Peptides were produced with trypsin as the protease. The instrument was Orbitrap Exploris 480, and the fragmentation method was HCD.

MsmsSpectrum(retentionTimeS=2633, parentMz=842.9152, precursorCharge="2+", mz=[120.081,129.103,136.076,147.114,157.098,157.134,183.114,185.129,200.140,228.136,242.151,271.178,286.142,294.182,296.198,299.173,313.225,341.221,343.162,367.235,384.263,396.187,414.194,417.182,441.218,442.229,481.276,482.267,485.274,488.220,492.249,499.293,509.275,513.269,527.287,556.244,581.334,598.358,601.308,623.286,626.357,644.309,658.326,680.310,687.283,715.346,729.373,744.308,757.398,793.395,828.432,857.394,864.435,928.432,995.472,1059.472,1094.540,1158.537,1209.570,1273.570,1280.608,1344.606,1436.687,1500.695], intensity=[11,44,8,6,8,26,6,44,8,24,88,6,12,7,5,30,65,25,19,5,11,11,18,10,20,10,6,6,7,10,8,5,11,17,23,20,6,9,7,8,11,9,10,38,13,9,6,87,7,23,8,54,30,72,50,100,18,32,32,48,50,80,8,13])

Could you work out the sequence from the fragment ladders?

With m/z 842.9152 and charge 2+, the precursor has a neutral mass of 1683.816 Da.

Take water plus a proton (19.018) as the start and read the y series from the C-terminus:
y1 147.114: +128.096 = K
y2 294.182: +147.068 = F
y3 441.218: +147.036 = M(+15.99)
y4 556.244: +115.026 = D
y5 687.283: +131.039 = M
y6 744.308: +57.025 = G
y7 857.394: +113.086 = L/I
y8 928.432: +71.038 = A
y9 1059.472: +131.040 = M
y10 1158.537: +99.065 = V
y11 1273.570: +115.033 = D
y12 1344.606: +71.036 = A
y ion 1500.695: +156.089 = perhaps R, or G + V (order unknown)
Last y ion to MH+: 184.13 = perhaps A + L/I (order unknown)

The b ladder begins at 1.007 (a proton) and is read from the N-terminus:
b2 185.129: +184.122 = perhaps A + L/I (order unknown)
b3 242.151: +57.022 = G
b4 341.221: +99.070 = V
b ion 527.287: +186.066 = perhaps W, or A + D, or E + G (order unknown)
b ion 626.357: +99.070 = V
b ion 757.398: +131.041 = M
b ion 828.432: +71.034 = A

That gives {184.122}GVADVMALGMDM[Oxidation]FK; these steps do not settle the rest. Each L may be isoleucine.

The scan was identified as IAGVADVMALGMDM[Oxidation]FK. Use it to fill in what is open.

IA accounts for the 184.122 gap (calc. 184.121).
Whole peptide: calculated 1683.803 Da, measured 1683.816.

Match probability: 0.99
Marked peaks:
147.11,y1+
294.18,y2+
441.22,y3+
556.24,y4+
687.28,y5+
744.31,y6+
857.39,y7+
928.43,y8+
1059.47,y9+
1158.54,y10+
1273.57,y11+
1344.61,y12+
1500.70,y14+
185.13,b2+
242.15,b3+
341.22,b4+
527.29,b6+
626.36,b7+
757.40,b8+
828.43,b9+
129.10,y1-H2O+
492.25,y4-CH4SO+
623.29,y5-CH4SO+
680.31,y6-CH4SO+
793.40,y7-CH4SO+
864.44,y8-CH4SO+
995.47,y9-CH4SO+
1094.54,y10-CH4SO+
1209.57,y11-CH4SO+
1280.61,y12-CH4SO+
509.28,b6-H2O+
157.13,a2+
313.23,a4+
499.29,a6+
598.36,a7+
157.10,int(GV)
228.14,int(AGV)
286.14,int(VAD)
299.17,int(AGVA)
343.16,int(GVAD)
417.18,int(ADVM)
120.08,Imm-F